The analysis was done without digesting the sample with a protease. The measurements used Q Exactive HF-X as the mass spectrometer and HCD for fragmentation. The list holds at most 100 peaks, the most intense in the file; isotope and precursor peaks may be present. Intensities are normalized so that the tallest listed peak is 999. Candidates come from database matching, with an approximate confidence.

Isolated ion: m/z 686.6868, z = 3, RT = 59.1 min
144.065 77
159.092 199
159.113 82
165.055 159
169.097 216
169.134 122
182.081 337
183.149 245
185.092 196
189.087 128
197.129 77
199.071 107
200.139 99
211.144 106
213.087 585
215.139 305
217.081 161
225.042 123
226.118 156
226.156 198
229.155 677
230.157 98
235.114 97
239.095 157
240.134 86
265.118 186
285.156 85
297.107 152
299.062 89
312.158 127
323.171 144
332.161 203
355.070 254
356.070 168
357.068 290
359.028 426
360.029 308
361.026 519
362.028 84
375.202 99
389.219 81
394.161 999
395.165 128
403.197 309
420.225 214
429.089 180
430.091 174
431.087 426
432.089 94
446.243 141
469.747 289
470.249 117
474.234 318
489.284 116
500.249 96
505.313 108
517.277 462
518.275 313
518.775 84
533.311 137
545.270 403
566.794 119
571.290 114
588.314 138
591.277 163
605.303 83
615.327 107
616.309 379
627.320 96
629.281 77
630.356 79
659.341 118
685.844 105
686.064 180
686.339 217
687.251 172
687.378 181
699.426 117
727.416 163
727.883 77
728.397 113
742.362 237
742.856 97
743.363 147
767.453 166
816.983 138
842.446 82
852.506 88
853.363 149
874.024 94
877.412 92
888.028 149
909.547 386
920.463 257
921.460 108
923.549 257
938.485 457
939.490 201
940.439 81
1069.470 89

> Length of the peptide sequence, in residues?
Residues: 19.

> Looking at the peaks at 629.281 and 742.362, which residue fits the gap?
Difference 113.081, in line with leucine or isoleucine (L/I) (residue mass 113.084).

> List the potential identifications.
1. HPEGAHLPVPPPPQPIPDY	0.99

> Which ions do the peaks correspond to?
y_1 = 182.081, y_2 = 297.107, y_3 = 394.161, y_3 iso1 = 395.165, b_9++ = 469.747, b_9++ iso1 = 470.249, b_11++ = 566.794, b_12++ = 615.327, b_6 = 629.281, b_14++ = 727.883, b_7 = 742.362, b_7 iso1 = 743.363, b_9 = 938.485, b_9 iso1 = 939.490

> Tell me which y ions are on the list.
y1, y2 and y3.

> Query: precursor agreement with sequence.
The m/z calculates to 686.6863, so the error is +0.7 ppm.